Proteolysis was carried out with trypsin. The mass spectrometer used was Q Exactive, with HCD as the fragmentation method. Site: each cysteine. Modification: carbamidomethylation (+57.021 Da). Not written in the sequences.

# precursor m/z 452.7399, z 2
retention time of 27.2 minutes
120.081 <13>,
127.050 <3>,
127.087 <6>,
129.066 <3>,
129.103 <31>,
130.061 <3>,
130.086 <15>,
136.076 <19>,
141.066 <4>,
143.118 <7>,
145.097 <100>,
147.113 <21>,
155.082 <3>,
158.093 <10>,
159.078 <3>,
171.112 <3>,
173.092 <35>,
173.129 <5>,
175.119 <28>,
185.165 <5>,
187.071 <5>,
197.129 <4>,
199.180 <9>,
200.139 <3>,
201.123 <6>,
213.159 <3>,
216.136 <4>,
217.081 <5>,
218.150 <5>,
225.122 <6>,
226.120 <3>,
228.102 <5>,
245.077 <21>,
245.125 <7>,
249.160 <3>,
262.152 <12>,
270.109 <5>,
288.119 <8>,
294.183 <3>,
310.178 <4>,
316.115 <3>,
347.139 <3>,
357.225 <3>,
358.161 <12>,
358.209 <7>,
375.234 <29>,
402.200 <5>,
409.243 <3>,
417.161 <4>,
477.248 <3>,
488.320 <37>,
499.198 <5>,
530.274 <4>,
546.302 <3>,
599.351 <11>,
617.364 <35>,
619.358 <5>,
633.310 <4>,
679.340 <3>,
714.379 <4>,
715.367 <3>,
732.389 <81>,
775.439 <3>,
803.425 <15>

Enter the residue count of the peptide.
The peptide has 8 residues.

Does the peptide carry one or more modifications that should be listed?
No, none.

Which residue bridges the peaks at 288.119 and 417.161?
For a gap of 129.042, the match is glutamate (E), with residue mass 129.043.

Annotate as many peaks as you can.
145.097	a(2)
732.389	y(6)
488.320	y(4)
173.092	b(2)
617.364	y(5)
375.234	y(3)
175.119	y(1)
245.077	DE internal
803.425	y(7)
358.161	DEI internal
262.152	y(2)
599.351	y(5)-H2O
158.093	y(1)-NH3
288.119	b(3)
358.209	y(3)-NH3
245.125	y(2)-NH3
201.123	LS internal
187.071	AD internal
217.081	DE-CO internal
173.129	LS-CO internal
270.109	b(3)-H2O
417.161	b(4)
714.379	y(6)-H2O
316.115	ADE internal
159.078	AD-CO internal
155.082	b(2)-H2O
715.367	y(6)-NH3
357.225	y(3)-H2O

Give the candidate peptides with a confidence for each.
1) TADEILSR, confident

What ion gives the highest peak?
The peak at m/z 145.097 is the ion a(2), which here means the first 2 residues (TA), charge 1+, minus CO.

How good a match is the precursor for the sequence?
With a calculated m/z of 452.7404, the error comes to -1.0 ppm.

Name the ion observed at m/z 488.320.
You are looking at y(4) at m/z 488.320, which corresponds to the last 4 residues (ILSR), charge 1+.

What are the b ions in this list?
b2, b3 and b4.